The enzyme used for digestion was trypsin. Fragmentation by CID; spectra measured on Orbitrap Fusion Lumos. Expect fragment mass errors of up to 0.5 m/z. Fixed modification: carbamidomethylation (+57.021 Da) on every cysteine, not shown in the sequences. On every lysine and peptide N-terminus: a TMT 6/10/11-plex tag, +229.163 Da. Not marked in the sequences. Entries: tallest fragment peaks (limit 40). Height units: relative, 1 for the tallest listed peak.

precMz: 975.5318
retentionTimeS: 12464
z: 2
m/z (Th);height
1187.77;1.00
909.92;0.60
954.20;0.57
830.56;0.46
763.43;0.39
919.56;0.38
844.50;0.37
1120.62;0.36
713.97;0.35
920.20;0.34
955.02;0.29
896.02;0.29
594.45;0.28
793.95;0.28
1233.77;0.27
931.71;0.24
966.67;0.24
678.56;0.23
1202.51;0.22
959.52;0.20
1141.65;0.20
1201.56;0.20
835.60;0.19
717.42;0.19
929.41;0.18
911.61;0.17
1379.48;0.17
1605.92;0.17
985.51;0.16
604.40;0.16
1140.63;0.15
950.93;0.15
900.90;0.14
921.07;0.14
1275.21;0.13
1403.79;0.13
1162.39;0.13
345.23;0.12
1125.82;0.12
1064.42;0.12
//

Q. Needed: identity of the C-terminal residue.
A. Leucine or isoleucine (L/I).

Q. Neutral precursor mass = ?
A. 1949.049 Da, i.e. (m/z − 1.00728) × 2.

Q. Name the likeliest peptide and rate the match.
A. DMAGLLKPAACTML
Confidence: 0.99

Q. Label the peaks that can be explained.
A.
345.23  b1
594.45  b7++
604.40  b4
678.56  b9++
713.97  b10++
717.42  b5
763.43  y7
830.56  b6
844.50  b12++
909.92  b13++
966.67  precursor-H2O++
1120.62  y8
1187.77  b7
1233.77  y9
1403.79  y11
1605.92  y13

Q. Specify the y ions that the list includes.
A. y7, y8, y9, y11 and y13.